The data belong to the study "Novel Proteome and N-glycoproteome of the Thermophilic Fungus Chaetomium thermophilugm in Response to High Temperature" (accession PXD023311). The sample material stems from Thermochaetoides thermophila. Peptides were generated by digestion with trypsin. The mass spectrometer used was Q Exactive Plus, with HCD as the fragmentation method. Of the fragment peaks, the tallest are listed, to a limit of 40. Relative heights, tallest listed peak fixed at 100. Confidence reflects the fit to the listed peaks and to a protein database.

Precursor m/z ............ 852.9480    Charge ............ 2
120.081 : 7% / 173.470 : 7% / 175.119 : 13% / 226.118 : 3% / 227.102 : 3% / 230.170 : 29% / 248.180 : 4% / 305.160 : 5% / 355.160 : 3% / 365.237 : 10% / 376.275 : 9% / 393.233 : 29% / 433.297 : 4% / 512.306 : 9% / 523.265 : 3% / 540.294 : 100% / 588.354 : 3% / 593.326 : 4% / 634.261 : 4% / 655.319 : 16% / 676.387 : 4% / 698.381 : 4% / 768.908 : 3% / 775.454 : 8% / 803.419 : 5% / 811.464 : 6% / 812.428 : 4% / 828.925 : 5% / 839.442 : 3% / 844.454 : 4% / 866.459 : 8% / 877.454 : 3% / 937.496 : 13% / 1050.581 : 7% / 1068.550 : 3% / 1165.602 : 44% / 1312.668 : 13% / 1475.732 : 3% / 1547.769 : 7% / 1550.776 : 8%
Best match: [TMT6plex]-YFPTQALN[Deamidated]FAFR
Estimated confidence: fairly high
Runners-up: none found
Formula: C80[13C]4H118N17[15N]O20 | Matched intensity: 51% | Backbone bonds with an ion: 8 of 11 | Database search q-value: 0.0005 | Neutral mass: 1703.881 Da | Order taken from the database: F2-P3, T4-Q5, A10-F11
Peak identities:
y_1: 175.119
y_5: 655.319
y_7: 839.442
y_9: 1068.550
b_1: 393.233
b_5: 866.459
b_6: 937.496
b_7: 1050.581
b_8: 1165.602
b_9: 1312.668
y_2-NH3: 305.160
y_4-NH3: 523.265
a_1: 365.237
a_2: 512.306
Imm-F: 120.081
cleaved tag: 230.170